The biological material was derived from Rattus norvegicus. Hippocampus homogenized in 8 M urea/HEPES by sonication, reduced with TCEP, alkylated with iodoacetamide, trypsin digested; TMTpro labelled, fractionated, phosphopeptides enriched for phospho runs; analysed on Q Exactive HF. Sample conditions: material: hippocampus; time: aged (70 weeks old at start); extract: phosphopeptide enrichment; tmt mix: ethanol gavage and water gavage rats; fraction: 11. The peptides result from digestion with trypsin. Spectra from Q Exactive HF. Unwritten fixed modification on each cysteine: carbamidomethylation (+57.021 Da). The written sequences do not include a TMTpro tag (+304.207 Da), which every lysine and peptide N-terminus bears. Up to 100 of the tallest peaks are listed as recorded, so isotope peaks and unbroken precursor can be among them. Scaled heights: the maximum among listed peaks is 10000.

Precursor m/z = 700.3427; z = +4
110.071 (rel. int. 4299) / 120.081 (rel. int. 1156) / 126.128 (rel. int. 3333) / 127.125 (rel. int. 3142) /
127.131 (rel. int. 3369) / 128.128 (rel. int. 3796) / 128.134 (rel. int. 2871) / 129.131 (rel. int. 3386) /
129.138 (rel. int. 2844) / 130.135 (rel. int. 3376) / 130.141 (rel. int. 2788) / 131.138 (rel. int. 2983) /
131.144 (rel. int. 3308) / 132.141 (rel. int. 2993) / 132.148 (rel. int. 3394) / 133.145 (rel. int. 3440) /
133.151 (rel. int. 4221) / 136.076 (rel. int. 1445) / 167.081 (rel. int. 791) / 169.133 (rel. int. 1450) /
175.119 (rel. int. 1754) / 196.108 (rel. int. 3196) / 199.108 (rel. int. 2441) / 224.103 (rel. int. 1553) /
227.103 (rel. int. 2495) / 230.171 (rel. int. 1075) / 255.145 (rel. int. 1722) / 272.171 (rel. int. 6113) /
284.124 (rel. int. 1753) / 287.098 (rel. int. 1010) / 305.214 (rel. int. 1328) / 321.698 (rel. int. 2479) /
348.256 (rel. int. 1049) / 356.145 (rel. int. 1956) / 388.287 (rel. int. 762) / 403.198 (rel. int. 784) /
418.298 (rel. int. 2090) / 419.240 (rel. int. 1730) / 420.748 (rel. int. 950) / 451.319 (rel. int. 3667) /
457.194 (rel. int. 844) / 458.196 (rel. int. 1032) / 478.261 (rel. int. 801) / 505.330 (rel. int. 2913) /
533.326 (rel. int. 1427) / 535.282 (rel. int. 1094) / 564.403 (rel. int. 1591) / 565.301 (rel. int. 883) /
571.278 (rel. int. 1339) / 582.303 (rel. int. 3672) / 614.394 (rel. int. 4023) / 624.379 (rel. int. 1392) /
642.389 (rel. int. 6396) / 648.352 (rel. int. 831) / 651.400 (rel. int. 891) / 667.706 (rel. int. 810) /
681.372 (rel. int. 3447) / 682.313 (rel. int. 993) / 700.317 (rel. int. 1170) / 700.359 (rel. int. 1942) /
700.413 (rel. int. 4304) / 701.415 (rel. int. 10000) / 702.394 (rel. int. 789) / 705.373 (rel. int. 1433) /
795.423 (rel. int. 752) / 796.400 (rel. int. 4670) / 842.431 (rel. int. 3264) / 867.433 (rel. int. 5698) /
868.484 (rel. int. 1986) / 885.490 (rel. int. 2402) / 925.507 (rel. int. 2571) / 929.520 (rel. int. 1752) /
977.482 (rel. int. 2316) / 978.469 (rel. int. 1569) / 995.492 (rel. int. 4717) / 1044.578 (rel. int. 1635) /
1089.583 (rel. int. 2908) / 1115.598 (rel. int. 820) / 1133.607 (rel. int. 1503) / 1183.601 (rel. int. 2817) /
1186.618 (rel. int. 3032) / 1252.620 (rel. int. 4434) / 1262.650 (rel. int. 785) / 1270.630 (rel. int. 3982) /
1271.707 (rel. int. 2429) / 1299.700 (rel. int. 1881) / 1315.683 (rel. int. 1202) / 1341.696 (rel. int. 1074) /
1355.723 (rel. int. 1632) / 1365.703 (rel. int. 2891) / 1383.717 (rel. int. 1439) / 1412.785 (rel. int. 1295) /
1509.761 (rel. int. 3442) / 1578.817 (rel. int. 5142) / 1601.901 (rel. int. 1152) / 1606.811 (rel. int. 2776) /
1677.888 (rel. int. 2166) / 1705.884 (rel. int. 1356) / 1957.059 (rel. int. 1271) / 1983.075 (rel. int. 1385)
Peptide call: LDDGHLNNSLGS(ph)PVQADVYFPR
Match confidence: confident
Lower-ranked matches: nothing close
Mods: phosphorylation on S12
Formula: C114[13C]7H186N31[15N]2O41P
Monoisotopic mass: 2797.3397 Da
Explained intensity: 56%
Protein match: Galectin (Lgalsl, B4F7A3)
Species: Rattus norvegicus
Identified fragments:
| m/z | ion |
|---|---|
| 110.071 | imm(H) |
| 120.081 | imm(F) |
| 126.128 | reporter ion |
| 127.125 | reporter ion |
| 127.131 | reporter ion |
| 128.128 | reporter ion |
| 128.134 | reporter ion |
| 129.131 | reporter ion |
| 129.138 | reporter ion |
| 130.135 | reporter ion |
| 130.141 | reporter ion |
| 131.138 | reporter ion |
| 131.144 | reporter ion |
| 132.141 | reporter ion |
| 132.148 | reporter ion |
| 133.145 | reporter ion |
| 133.151 | reporter ion |
| 136.076 | imm(Y) |
| 175.119 | y1 |
| 255.145 | y2-NH3 |
| 272.171 | y2 |
| 305.214 | cleaved tag |
| 418.298 | b1 |
| 419.240 | y3 |
| 478.261 | b6 2+ |
| 505.330 | a2 |
| 533.326 | b2 |
| 535.282 | b7 2+ |
| 582.303 | y4 |
| 648.352 | b3 |
| 681.372 | y5 |
| 705.373 | b4 |
| 796.400 | y6 |
| 842.431 | b5 |
| 867.433 | y7 |
| 977.482 | y8-H2O |
| 978.469 | y8-NH3 |
| 995.492 | y8 |
| 1183.601 | b8 |
| 1252.620 | b9-H2O |
| 1270.630 | b9 |
| 1355.723 | a10 |
| 1365.703 | b10-H2O |
| 1383.717 | b10 |
| 1509.761 | b12-H3PO4 |
| 1606.811 | b13-H3PO4 |
| 1705.884 | b14-H3PO4 |